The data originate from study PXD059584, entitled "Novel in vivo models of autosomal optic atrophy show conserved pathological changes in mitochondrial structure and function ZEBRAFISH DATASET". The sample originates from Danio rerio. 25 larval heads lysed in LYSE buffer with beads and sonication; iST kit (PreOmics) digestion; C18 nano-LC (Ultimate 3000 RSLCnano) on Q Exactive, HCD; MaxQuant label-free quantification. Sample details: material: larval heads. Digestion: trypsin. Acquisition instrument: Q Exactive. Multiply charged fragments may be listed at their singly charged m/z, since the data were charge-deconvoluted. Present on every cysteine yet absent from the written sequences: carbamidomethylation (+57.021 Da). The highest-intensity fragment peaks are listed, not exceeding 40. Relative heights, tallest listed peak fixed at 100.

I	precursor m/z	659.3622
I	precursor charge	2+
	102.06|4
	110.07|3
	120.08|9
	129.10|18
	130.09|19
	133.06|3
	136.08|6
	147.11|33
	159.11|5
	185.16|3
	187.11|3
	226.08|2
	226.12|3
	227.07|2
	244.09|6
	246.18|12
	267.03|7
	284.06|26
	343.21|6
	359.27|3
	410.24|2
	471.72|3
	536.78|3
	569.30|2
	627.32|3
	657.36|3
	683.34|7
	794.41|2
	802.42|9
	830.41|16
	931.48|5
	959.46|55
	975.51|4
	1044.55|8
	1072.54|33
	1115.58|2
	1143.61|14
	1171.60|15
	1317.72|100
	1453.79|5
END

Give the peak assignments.
1317.72 p, 959.46 b8, 1072.54 b9, 147.11 y1, 130.09 y1-17, 129.10 y1-18, 830.41 b7, 1171.60 b10, 1143.61 a10, 246.18 y2, 802.42 a7, 120.08 Imm-F, 1044.55 a9, 683.34 b6, 343.21 b3, 244.09 int EN, 159.11 a2, 102.06 Imm-E, 975.51 y8, 187.11 b2, 359.27 y3, 471.72 b8-17^2+, 536.78 b9^2+, 226.08 int EN-18, 569.30 b5

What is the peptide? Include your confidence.
SVRPENFELVK
ID confidence: 99%

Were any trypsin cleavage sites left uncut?
None were missed.